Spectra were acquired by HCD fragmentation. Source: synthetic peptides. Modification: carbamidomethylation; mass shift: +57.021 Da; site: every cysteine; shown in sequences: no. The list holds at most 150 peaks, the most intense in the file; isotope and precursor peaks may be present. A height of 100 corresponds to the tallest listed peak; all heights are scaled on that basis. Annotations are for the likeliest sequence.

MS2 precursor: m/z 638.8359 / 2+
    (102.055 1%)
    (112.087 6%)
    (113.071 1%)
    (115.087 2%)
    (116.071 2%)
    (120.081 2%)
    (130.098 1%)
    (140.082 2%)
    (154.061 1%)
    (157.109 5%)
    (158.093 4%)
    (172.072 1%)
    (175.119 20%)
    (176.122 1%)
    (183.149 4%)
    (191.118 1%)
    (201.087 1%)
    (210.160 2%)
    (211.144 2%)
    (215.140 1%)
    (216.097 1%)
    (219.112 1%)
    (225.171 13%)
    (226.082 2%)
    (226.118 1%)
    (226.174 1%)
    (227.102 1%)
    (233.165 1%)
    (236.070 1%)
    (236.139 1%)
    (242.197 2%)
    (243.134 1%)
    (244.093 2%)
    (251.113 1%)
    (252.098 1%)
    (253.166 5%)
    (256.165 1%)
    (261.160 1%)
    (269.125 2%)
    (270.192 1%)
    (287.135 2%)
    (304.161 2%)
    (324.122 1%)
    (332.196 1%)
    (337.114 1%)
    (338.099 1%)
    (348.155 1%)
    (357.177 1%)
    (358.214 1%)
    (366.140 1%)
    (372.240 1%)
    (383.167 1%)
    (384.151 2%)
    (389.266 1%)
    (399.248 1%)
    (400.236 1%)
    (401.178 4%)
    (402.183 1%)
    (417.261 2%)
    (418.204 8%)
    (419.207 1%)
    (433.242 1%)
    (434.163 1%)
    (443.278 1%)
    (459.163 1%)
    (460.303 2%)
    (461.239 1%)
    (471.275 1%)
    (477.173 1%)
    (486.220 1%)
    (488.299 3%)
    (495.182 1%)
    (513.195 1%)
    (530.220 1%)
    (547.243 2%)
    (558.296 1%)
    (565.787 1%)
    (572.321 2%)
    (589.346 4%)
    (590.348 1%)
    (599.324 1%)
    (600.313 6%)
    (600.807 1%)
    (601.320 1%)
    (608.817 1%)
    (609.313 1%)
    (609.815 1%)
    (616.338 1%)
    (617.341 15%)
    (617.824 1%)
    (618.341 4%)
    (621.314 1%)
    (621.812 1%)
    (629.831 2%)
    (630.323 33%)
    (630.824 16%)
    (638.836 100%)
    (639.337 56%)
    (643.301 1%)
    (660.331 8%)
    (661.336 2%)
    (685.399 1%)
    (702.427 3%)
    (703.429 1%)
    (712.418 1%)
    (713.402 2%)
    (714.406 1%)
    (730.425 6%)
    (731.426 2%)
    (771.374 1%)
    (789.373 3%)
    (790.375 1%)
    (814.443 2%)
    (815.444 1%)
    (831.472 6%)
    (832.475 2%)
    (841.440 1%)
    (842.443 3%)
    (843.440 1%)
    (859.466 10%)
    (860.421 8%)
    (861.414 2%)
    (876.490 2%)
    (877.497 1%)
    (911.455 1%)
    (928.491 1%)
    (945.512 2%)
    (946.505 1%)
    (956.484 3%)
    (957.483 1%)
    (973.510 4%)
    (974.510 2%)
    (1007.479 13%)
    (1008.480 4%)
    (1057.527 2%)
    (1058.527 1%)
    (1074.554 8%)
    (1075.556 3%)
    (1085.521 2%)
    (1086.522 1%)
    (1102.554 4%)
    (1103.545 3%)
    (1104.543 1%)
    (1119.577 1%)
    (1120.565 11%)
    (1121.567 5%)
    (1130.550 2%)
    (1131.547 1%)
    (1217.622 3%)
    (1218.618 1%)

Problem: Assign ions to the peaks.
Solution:
mz,ion
102.055,imm(E)
112.087,imm(R-NH3)
120.081,imm(F)
157.109,y1-H2O
158.093,y1-NH3
175.119,y1
176.122,y1 isotope
191.118,int FA-CO
201.087,int AE
215.140,int EL-CO
216.097,int EN-CO
219.112,int FA
226.082,int EN-H2O
233.165,int LF-CO
242.197,a2
243.134,int EL
244.093,int EN
253.166,b2-NH3
261.160,int LF
270.192,b2
287.135,y2-NH3
304.161,y2
332.196,int LFA
348.155,int FAE
357.177,int LEN
389.266,a3
399.248,b3-H2O
400.236,b3-NH3
401.178,y3-NH3
402.183,y3-NH3 isotope
417.261,b3
418.204,y3
419.207,y3 isotope
460.303,a4
461.239,int LFAE
471.275,b4-NH3
486.220,int ELEN
488.299,b4
530.220,y4-NH3
547.243,y4
589.346,a5
590.348,a5 isotope
600.313,b5-NH3
601.320,b5-NH3 isotope
617.341,b5
618.341,b5 isotope
629.831,precursor-H2O++
630.323,precursor-NH3++
630.824,precursor-NH3++ isotope
638.836,precursor++
639.337,precursor++ isotope
643.301,y5-NH3
660.331,y5
661.336,y5 isotope
702.427,a6
703.429,a6 isotope
712.418,b6-H2O
713.402,b6-NH3
714.406,b6-NH3 isotope
730.425,b6
731.426,b6 isotope
789.373,y6
790.375,y6 isotope
831.472,a7
832.475,a7 isotope
842.443,b7-NH3
843.440,b7-NH3 isotope
859.466,b7
945.512,a8
956.484,b8-NH3
957.483,b8-NH3 isotope
973.510,b8
974.510,b8 isotope
1007.479,y8
1008.480,y8 isotope
1074.554,a9
1075.556,a9 isotope
1085.521,b9-NH3
1086.522,b9-NH3 isotope
1102.554,b9
1120.565,y9
1121.567,y9 isotope

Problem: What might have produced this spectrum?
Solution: RLFAELENER - 0.99

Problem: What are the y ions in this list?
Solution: y1, y2, y3, y4, y5, y6, y8 and y9.

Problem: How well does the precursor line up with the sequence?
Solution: m/z calculated: 638.8359. Resulting error: +0.1 ppm.